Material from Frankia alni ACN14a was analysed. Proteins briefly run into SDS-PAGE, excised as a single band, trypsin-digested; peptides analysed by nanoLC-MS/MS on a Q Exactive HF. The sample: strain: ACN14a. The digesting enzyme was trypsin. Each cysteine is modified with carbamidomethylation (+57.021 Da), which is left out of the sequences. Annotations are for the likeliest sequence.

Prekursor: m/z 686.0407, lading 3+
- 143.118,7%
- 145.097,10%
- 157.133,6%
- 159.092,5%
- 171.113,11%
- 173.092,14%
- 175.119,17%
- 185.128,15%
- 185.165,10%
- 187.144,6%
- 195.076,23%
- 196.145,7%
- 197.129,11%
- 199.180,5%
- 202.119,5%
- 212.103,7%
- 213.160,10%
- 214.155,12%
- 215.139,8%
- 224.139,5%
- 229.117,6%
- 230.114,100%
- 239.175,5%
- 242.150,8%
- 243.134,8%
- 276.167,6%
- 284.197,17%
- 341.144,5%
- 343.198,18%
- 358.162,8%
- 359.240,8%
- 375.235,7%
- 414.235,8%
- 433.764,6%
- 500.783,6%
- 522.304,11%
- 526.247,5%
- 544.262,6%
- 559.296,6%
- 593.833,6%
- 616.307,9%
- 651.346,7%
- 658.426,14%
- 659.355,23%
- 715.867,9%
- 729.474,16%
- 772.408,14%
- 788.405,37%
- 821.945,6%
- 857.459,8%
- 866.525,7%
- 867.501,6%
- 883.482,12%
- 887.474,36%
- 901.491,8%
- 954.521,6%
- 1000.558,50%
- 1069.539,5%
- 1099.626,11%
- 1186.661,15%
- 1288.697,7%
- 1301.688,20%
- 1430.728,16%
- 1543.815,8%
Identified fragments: y1 at 175.12; y2 at 276.17; y3 at 375.24; y4 at 522.30; y6 at 788.41; y7 at 887.47; y8 at 1000.56; y8++ at 500.78; y9 at 1099.63; y10 at 1186.66; y10++ at 593.83; y11 at 1301.69; y11++ at 651.35; y12 at 1430.73; y12++ at 715.87; y13 at 1543.82; y13++ at 772.41; y14++ at 821.95; y15++ at 857.46; b2 at 230.11; b3 at 343.20; b4 at 414.24; b2-H2O at 212.10; a2 at 202.12; int AV-CO at 143.12; int IA-CO at 157.13; int AV at 171.11; int IA at 185.13; int VL-CO at 185.17; int VL at 213.16; int QI-CO at 214.16; int LE-CO at 215.14; int VE at 229.12; int QI at 242.15; int LE at 243.13; int IAV at 284.20; int LED at 358.16
Match: TQIAVLEDSVLVEHFVTR
Assignment confidence: 0.99
Elemental formula: C92H150N24O29
Theoretical neutral mass: 2055.1001 Da
Mass error: +0.1 ppm
Intensity explained: 70%
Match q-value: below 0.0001
Protein match: Ribonuclease E (FRAAL1923, Q0RPG0)
Position in protein: 770-787
Precursor neutral mass: 2055.100 Da
Order not fixed by the main ion series: T1-Q2, E13-H14